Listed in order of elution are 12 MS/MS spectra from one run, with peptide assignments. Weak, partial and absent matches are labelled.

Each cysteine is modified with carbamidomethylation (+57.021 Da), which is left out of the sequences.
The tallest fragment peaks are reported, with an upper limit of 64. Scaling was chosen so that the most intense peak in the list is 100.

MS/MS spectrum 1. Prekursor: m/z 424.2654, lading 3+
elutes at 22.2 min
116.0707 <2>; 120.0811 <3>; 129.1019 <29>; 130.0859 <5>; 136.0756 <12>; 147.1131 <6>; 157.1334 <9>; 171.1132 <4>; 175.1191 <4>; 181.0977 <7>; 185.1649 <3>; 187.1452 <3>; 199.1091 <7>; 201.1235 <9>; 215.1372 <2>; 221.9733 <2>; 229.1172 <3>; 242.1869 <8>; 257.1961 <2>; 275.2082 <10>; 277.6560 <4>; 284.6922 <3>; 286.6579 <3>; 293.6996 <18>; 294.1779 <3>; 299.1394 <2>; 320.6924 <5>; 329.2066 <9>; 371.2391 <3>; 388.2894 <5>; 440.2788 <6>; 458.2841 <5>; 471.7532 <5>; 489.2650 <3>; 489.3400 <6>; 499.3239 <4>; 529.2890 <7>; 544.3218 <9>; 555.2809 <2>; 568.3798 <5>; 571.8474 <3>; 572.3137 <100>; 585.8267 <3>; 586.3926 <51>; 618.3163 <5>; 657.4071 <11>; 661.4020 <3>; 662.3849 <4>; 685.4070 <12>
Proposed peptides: {"TRISNIPTIKK": 0.99}
Annotation: y1-H2O = 129.1019, y1-NH3 = 130.0859, y1 = 147.1131, PT-CO internal = 171.1132, PT-H2O internal = 181.0977, TI-CO internal = 187.1452, PT internal = 199.1091, IS internal = 201.1235, TI internal = 215.1372, IK internal = 242.1869, y2-H2O = 257.1961, y2 = 275.2082, b5-H2O^2 = 277.6560, y5-H2O^2 = 284.6922, b5^2 = 286.6579, y5^2 = 293.6996, b3 = 371.2391, y3 = 388.2894, y4 = 489.3400, a5 = 544.3218, b5-NH3 = 555.2809, y5-H2O = 568.3798, b5 = 572.3137, y5 = 586.3926, a6 = 657.4071, b6 = 685.4070

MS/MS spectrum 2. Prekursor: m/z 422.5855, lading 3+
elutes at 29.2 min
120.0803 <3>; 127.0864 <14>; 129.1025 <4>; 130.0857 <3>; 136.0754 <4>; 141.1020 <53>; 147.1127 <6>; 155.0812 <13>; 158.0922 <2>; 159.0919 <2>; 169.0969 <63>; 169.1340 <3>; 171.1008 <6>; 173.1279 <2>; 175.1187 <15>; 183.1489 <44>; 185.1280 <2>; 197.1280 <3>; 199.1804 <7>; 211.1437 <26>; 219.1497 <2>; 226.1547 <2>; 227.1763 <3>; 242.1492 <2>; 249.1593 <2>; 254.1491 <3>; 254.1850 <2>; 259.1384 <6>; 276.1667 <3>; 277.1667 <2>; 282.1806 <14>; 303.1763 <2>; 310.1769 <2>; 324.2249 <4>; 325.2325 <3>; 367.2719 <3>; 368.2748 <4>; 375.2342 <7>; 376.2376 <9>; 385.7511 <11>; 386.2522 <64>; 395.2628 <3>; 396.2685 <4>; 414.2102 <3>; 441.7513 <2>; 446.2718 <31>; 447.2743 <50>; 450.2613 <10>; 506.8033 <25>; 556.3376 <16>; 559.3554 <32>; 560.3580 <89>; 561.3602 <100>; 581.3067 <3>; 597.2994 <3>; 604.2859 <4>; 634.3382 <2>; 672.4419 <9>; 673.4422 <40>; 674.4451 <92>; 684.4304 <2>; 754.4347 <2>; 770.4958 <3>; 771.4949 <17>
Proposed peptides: {"GPVLQLNNVRR": 0.90}
Annotation: a2 = 127.0864, b2 = 155.0812, y1-NH3 = 158.0922, y1 = 175.1187, a3 = 226.1547, b3 = 254.1491, y7-NH3^2 = 441.7513, y7^2 = 450.2613, y8^2 = 506.8033, y9^2 = 556.3376, y6-NH3 = 754.4347

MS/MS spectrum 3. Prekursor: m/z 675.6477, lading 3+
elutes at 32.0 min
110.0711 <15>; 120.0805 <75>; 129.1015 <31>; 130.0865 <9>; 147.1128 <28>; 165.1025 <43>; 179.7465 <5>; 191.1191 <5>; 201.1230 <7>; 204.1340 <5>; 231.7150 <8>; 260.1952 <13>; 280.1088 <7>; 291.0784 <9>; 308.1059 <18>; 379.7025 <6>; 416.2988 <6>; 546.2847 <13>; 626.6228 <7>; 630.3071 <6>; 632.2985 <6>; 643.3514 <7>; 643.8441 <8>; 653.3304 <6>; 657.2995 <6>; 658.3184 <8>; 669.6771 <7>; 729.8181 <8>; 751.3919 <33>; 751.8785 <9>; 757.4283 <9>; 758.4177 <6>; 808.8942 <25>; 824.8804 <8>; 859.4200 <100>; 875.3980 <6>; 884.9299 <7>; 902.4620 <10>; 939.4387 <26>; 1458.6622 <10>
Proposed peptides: {"FCTDSENRIGNGGVEEIK": 0.90}
Annotation: immonium F = 120.0805, y1-H2O = 129.1015, y1-NH3 = 130.0865, y1 = 147.1128, y2 = 260.1952, a2 = 280.1088, b2 = 308.1059, y17^3 = 626.6228, y12^2 = 643.3514, y14^2 = 751.3919, y15^2 = 808.8942, y16^2 = 859.4200, y9 = 902.4620, y17^2 = 939.4387

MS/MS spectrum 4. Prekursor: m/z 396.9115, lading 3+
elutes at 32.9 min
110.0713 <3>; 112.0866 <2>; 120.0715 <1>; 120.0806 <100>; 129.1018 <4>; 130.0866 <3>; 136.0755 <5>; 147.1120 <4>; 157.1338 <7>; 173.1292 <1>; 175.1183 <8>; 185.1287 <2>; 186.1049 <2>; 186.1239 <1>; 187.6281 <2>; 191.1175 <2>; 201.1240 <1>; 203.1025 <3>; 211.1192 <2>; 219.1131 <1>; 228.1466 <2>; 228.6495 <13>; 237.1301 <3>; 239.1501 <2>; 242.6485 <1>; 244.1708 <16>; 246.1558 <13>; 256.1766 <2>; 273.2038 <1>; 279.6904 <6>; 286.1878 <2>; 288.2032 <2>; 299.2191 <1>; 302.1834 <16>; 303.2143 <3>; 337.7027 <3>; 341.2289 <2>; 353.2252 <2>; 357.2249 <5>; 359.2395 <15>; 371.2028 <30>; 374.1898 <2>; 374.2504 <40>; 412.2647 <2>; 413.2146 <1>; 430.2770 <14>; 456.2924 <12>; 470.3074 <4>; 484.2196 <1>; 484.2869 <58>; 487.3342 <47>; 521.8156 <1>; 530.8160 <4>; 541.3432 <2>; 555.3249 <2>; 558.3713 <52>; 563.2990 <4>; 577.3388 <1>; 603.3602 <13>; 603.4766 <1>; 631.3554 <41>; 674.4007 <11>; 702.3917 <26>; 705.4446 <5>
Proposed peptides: {"VRDLFALARK": 0.99}
Annotation: immonium R-NH3 = 112.0866, b2-NH3^2 = 120.0806, y1-H2O = 129.1018, y1-NH3 = 130.0866, y1 = 147.1120, AL-CO internal = 157.1338, AL internal = 185.1287, b3^2 = 186.1049, y3^2 = 187.6281, FA-CO internal = 191.1175, FA internal = 219.1131, AR internal = 228.1466, b2-NH3 = 239.1501, b4^2 = 242.6485, y4^2 = 244.1708, b2 = 256.1766, y5^2 = 279.6904, y2-NH3 = 286.1878, y2 = 303.2143, LAR internal = 341.2289, y6^2 = 353.2252, y3-NH3 = 357.2249, b3 = 371.2028, y3 = 374.2504, ALAR internal = 412.2647, a4 = 456.2924, y4-NH3 = 470.3074, b4 = 484.2869, y4 = 487.3342, b9^2 = 521.8156, y5-NH3 = 541.3432, y5 = 558.3713, a5 = 603.3602, b5 = 631.3554, a6 = 674.4007, b6 = 702.3917, y6 = 705.4446

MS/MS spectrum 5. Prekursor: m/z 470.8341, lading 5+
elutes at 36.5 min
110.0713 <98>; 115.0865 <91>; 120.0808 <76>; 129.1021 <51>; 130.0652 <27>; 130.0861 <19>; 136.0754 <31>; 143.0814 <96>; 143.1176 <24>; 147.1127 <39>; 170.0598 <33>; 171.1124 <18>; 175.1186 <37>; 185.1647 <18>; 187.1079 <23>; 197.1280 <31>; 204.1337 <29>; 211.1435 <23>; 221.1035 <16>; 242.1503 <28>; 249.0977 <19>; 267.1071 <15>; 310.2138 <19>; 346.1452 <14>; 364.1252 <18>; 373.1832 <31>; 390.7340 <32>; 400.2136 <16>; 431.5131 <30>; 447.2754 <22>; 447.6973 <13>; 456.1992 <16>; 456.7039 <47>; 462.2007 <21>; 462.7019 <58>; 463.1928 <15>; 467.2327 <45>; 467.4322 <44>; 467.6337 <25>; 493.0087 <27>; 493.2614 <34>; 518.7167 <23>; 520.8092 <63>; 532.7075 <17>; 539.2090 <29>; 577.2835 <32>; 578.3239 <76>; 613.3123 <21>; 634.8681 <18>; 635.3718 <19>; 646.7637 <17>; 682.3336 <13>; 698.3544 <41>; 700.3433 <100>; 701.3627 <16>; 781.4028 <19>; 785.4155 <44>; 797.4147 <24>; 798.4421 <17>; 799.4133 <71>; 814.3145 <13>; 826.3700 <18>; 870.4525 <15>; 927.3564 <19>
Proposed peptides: {"EHDYRDEHLDFIQAHLRR": 0.90}
Annotation: immonium H = 110.0713, immonium F = 120.0808, immonium Y = 136.0754, y1 = 175.1186, b2-H2O = 249.0977, b2 = 267.1071, b3-H2O = 364.1252, y6^2 = 390.7340, y7^2 = 447.2754, precursor-H2O^5 = 467.2327, precursor-NH3^5 = 467.4322, precursor-NH3^5+i = 467.6337, y8^2 = 520.8092, b8-H2O^2 = 532.7075, y9^2 = 578.3239, y10^2 = 634.8681, y5-NH3 = 635.3718, b10-H2O^2 = 646.7637, b7-H2O = 927.3564

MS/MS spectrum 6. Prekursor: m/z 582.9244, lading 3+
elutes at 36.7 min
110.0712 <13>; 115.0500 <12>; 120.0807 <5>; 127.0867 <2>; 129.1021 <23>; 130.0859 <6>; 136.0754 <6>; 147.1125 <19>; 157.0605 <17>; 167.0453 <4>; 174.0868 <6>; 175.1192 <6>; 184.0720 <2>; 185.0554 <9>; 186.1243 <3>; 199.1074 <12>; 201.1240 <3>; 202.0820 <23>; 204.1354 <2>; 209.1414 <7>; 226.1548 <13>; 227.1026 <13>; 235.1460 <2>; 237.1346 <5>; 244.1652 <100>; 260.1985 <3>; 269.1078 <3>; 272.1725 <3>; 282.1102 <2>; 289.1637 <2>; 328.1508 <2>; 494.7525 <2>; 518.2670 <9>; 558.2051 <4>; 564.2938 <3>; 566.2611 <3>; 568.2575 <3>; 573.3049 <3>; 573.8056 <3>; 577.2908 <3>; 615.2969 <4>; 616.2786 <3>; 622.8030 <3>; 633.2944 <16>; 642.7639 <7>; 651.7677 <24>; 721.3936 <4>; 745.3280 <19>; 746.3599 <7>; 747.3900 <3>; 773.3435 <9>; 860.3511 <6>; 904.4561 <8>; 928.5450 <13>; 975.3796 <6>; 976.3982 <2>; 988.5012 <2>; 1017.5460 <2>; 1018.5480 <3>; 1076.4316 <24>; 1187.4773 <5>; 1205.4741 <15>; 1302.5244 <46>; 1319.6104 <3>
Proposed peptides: {"SNPETDDYRYFDPK": 0.90}
Annotation: immonium F = 120.0807, y1-H2O = 129.1021, y1-NH3 = 130.0859, immonium Y = 136.0754, y1 = 147.1125, a2 = 174.0868, b2-H2O = 184.0720, b2-NH3 = 185.0554, b2 = 202.0820, y2-H2O = 226.1548, y2 = 244.1652, b3-NH3 = 282.1102, PET internal = 328.1508, y7^2 = 494.7525, PETDD internal = 558.2051, y12^2 = 773.3435, y7 = 988.5012, y10 = 1319.6104

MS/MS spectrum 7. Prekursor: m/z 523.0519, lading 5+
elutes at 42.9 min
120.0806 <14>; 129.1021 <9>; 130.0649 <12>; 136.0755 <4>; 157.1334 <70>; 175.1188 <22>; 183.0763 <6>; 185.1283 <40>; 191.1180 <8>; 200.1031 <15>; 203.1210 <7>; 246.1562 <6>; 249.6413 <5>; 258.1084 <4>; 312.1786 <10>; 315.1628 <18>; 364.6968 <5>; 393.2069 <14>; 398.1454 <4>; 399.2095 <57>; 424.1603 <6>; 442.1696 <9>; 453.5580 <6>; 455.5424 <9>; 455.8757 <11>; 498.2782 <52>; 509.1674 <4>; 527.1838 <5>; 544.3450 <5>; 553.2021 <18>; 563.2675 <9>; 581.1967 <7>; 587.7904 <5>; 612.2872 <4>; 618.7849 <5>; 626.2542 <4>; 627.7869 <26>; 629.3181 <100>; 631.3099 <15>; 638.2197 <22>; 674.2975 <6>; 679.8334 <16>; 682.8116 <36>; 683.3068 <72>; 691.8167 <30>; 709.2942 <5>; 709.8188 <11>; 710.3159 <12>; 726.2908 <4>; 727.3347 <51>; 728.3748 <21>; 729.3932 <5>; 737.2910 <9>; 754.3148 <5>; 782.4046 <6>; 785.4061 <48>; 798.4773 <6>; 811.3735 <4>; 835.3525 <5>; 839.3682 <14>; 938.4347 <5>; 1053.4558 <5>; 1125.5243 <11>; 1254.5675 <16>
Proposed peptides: {"AFTGREFDELSPSAQRDACLNAR": 0.90}
Annotation: immonium F = 120.0806, y1 = 175.1188, a2 = 191.1180, y2 = 246.1562, y12^3 = 453.5580, y10^2 = 587.7904, b11-NH3^2 = 618.7849, y11^2 = 631.3099, y12^2 = 679.8334, b9 = 1053.4558

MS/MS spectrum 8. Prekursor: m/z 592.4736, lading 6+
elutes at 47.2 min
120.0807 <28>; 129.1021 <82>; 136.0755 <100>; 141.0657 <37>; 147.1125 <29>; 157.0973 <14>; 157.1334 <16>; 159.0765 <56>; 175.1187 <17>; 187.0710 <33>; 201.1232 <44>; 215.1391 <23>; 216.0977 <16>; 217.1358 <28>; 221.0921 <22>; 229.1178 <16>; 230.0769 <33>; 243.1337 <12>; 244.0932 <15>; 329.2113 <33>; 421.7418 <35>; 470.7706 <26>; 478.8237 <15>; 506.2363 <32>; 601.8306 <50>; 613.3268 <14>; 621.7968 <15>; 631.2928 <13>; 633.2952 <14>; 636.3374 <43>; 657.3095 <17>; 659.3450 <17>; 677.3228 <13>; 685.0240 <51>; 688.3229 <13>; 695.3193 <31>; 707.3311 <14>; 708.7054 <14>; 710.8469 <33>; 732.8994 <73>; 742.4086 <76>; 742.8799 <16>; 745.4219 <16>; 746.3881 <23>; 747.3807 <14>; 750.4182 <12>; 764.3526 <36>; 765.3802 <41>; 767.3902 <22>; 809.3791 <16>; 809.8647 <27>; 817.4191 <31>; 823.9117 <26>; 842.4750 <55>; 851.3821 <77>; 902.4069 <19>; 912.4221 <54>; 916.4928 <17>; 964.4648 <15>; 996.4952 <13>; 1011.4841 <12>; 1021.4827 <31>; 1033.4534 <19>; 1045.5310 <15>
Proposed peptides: {"MLQALEREPMNLASQMNKPGIQEPADKPTRR": 0.90}
Annotation: y1 = 175.1187, a2 = 217.1358, y5^2 = 329.2113, y8^2 = 470.7706, y16^3 = 613.3268, y18^3 = 685.0240, y19^3 = 708.7054, y13^2 = 732.8994, y20^3 = 746.3881, b20^3 = 747.3807

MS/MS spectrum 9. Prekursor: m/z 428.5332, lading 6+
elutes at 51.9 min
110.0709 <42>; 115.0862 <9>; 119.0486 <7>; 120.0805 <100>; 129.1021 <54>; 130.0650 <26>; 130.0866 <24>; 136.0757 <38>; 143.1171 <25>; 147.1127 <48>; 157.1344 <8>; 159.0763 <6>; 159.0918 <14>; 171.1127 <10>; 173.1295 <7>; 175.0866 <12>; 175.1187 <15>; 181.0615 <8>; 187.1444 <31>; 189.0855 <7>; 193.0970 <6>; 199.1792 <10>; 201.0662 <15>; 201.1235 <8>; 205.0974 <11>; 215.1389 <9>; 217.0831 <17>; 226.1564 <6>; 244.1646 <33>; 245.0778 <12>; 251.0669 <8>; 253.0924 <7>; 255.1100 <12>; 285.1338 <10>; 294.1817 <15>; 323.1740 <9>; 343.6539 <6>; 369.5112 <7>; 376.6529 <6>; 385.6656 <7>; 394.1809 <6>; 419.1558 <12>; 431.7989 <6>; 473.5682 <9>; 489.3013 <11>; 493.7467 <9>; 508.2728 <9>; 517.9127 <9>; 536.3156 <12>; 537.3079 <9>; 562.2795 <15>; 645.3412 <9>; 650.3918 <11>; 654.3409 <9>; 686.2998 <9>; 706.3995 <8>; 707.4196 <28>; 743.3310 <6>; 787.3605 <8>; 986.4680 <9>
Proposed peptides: {"DRWNNTPMDEALHFGHHDVFK": 0.99}
Annotation: immonium H = 110.0709, immonium F = 120.0805, y1-H2O = 129.1021, y1-NH3 = 130.0866, y1 = 147.1127, immonium W = 159.0918, FG internal = 205.0974, DE-CO internal = 217.0831, DE internal = 245.0778, HD internal = 253.0924, b2-NH3 = 255.1100, HF internal = 285.1338, y2 = 294.1817, y5^2 = 323.1740, b5^2 = 343.6539, b6-NH3^2 = 385.6656, b6^2 = 394.1809, y8^2 = 493.7467, y4 = 508.2728, y13^3 = 517.9127, y9^2 = 562.2795, y5 = 645.3412, y11^2 = 654.3409, b5 = 686.2998, b6 = 787.3605, y8 = 986.4680

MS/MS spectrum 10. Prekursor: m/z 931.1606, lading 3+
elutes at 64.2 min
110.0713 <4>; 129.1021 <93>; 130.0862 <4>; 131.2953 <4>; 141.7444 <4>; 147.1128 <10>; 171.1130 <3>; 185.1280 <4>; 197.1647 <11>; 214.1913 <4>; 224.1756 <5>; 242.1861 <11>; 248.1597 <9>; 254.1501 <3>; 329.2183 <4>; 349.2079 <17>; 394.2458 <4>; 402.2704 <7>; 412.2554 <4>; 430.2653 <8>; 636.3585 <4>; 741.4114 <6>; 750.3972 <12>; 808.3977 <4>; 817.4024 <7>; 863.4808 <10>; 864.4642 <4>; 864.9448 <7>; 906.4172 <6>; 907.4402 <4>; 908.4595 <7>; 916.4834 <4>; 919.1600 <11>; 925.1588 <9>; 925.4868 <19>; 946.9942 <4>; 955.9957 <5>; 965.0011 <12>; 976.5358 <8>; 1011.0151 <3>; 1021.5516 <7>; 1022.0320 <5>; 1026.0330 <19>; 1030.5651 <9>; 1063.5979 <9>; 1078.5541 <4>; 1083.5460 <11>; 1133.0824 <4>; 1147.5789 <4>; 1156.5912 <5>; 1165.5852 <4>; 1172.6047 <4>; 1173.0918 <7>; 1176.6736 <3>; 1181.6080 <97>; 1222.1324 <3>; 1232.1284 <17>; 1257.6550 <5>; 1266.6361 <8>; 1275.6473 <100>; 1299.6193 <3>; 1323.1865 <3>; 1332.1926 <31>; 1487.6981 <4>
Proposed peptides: {"KISTPVDVNNREMMLSIINSSITTK": 0.99}
Annotation: y1-H2O = 129.1021, y1-NH3 = 130.0862, y1 = 147.1128, a2 = 214.1913, b2-H2O = 224.1756, b2 = 242.1861, y2 = 248.1597, b3 = 329.2183, y3 = 349.2079, a4 = 402.2704, b4-H2O = 412.2554, b4 = 430.2653, y6 = 636.3585, b7 = 741.4114, y7 = 750.3972, b14^2 = 808.3977, y8 = 863.4808, b15^2 = 864.9448, b16^2 = 908.4595, precursor-H2O^3 = 925.1588, precursor-NH3^3 = 925.4868, b17-H2O^2 = 955.9957, b17^2 = 965.0011, b18^2 = 1021.5516, y18^2 = 1026.0330, y10 = 1063.5979, b19^2 = 1078.5541, y19^2 = 1083.5460, y20^2 = 1133.0824, b21-H2O^2 = 1156.5912, b21^2 = 1165.5852, y21-H2O^2 = 1172.6047, y21-NH3^2 = 1173.0918, y11 = 1176.6736, y21^2 = 1181.6080, b22^2 = 1222.1324, y22^2 = 1232.1284, y23-H2O^2 = 1266.6361, y23^2 = 1275.6473, b24^2 = 1323.1865, y24^2 = 1332.1926

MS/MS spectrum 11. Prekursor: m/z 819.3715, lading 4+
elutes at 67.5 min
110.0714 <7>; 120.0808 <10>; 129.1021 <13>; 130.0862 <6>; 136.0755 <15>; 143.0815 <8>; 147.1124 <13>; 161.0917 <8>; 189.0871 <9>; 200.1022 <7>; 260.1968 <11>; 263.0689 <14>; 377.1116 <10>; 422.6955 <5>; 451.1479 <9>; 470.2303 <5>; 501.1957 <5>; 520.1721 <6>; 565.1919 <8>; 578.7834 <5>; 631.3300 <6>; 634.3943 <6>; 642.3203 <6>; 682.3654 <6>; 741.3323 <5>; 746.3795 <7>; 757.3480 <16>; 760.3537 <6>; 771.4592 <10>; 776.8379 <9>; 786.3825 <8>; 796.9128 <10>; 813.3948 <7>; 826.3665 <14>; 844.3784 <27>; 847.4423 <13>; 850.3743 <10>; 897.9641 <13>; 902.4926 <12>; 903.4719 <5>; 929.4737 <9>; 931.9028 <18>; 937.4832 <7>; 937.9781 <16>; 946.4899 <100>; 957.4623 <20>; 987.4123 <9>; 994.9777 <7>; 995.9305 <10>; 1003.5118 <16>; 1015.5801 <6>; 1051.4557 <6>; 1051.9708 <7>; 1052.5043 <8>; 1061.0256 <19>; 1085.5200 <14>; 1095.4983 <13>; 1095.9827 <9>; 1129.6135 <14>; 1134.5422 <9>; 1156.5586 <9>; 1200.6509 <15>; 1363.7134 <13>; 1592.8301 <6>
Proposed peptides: {"RQDLEDSLQAQQYFADANEAESWM(ox)REK": 0.90}
Annotation: immonium F = 120.0808, y1-H2O = 129.1021, y1-NH3 = 130.0862, immonium Y = 136.0755, y1 = 147.1124, b7^2 = 422.6955, b8-H2O^2 = 470.2303, b10^2 = 578.7834, b5 = 642.3203, b6 = 757.3480, y13^2 = 776.8379, b7-H2O = 826.3665, b7 = 844.3784, y14^2 = 850.3743, a8 = 929.4737, y15^2 = 931.9028, b8 = 957.4623, y16-NH3^2 = 987.4123, y16^2 = 995.9305, y17-NH3^2 = 1051.4557, b9 = 1085.5200, b10 = 1156.5586
Likely also present: STM(ox)DNPTTTQYANLMHNFILK [z=3] - b2 = 189.0871, y2 = 260.1968, b4 = 451.1479, b5 = 565.1919, y5 = 634.3943, y7 = 902.4926, y8 = 1015.5801, y9 = 1129.6135, y10 = 1200.6509, y11 = 1363.7134, y13 = 1592.8301

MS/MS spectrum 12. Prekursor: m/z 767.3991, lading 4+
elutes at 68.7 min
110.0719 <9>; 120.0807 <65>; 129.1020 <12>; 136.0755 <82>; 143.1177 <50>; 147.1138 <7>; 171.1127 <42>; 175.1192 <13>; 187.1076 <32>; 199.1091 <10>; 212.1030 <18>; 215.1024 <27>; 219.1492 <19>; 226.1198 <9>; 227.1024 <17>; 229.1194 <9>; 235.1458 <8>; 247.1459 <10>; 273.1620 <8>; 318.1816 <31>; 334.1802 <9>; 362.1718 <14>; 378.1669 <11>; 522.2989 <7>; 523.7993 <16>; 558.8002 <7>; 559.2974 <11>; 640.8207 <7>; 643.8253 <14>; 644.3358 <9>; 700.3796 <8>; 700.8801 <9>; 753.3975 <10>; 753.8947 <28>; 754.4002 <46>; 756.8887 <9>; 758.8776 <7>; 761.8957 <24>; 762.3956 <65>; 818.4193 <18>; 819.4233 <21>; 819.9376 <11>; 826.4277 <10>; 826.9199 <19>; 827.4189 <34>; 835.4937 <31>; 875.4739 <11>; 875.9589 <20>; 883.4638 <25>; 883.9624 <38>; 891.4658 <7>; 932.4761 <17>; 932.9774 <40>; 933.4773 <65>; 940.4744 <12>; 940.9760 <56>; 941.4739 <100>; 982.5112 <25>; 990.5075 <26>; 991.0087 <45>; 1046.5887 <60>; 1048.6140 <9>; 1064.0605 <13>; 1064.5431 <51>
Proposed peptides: {"DVYPEPPSRTPAPSPQTSLPNPITYLTK": 0.60, "anything else": 0.40}
Annotation: y1-H2O = 129.1020, immonium Y = 136.0755, y1 = 147.1138, a2 = 187.1076, b2 = 215.1024, b3 = 378.1669, y9^2 = 523.7993, y7 = 835.4937, y9 = 1046.5887

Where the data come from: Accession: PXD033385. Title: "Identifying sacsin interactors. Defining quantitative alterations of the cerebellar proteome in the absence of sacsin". Species listed for the study: Homo sapiens and Mus musculus. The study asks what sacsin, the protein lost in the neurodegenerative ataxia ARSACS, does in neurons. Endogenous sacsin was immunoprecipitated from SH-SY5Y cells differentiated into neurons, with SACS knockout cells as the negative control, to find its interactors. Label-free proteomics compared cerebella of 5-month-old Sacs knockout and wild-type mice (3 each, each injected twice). For digestion, trypsin was used. Fragmented by HCD.